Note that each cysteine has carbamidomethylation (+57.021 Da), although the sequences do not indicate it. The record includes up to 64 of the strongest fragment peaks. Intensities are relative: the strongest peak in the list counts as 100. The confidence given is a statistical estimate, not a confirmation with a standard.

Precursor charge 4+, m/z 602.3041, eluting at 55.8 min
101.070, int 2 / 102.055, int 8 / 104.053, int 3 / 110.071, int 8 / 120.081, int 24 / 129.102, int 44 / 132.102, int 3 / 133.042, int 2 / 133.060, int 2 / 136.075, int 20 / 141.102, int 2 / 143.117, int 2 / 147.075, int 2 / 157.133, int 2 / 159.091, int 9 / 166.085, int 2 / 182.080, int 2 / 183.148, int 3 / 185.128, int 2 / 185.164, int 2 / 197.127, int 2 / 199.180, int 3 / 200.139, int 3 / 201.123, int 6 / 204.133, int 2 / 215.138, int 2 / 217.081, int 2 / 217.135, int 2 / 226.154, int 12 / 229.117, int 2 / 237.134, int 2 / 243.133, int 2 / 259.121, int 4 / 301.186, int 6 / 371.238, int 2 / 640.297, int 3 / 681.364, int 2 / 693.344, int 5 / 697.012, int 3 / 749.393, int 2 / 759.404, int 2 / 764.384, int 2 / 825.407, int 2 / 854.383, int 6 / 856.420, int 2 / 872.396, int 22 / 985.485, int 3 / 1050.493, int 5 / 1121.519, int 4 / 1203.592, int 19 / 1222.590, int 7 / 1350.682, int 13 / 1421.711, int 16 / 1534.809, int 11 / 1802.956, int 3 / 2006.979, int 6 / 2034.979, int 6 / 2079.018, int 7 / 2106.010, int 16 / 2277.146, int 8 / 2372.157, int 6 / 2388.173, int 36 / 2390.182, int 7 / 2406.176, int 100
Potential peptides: {"EWRWVDIAKECERYLAPKG": "confident, 99%"}
Mods: only the fixed ones; Molecular formula: C109H164N30O30S; Calculated monoisotopic mass: 2405.1950 Da; Explained intensity: 35%; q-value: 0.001
Matched peaks:
101.070, int 2 (?) / 102.055, int 8 (a1) / 104.053, int 3 (?) / 110.071, int 8 (?) / 120.081, int 24 (?) / 129.102, int 44 (?) / 132.102, int 3 (?) / 133.042, int 2 (imm. C(cam)) / 133.060, int 2 (?) / 136.075, int 20 (imm. Y) / 141.102, int 2 (?) / 143.117, int 2 (?) / 147.075, int 2 (?) / 157.133, int 2 (?) / 159.091, int 9 (imm. W) / 166.085, int 2 (?) / 182.080, int 2 (?) / 183.148, int 3 (?) / 185.128, int 2 (?) / 185.164, int 2 (?) / 197.127, int 2 (?) / 199.180, int 3 (?) / 200.139, int 3 (?) / 201.123, int 6 (?) / 204.133, int 2 (y2) / 215.138, int 2 (?) / 217.081, int 2 (?) / 217.135, int 2 (?) / 226.154, int 12 (?) / 229.117, int 2 (?) / 237.134, int 2 (?) / 243.133, int 2 (?) / 259.121, int 4 (?) / 301.186, int 6 (y3) / 371.238, int 2 (?) / 640.297, int 3 (b4-18) / 681.364, int 2 (?) / 693.344, int 5 (?) / 697.012, int 3 (?) / 749.393, int 2 (?) / 759.404, int 2 (?) / 764.384, int 2 (?) / 825.407, int 2 (y14^2) / 854.383, int 6 (b6-18) / 856.420, int 2 (?) / 872.396, int 22 (b6) / 985.485, int 3 (b7) / 1050.493, int 5 (?) / 1121.519, int 4 (?) / 1203.592, int 19 (parent^2) / 1222.590, int 7 (y10) / 1350.682, int 13 (y11) / 1421.711, int 16 (y12) / 1534.809, int 11 (y13) / 1802.956, int 3 (?) / 2006.979, int 6 (a15) / 2034.979, int 6 (b15) / 2079.018, int 7 (?) / 2106.010, int 16 (b16) / 2277.146, int 8 (y18) / 2372.157, int 6 (?) / 2388.173, int 36 (?) / 2390.182, int 7 (?) / 2406.176, int 100 (?)

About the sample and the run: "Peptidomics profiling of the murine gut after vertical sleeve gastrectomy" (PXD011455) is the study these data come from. Material from Mus musculus was analysed. Sample details: extract: 80% acetonitrile supernatant, HLB solid phase extraction, reduced and alkylated peptides. The experiment did not involve protease digestion of the sample. Acquired on Q Exactive.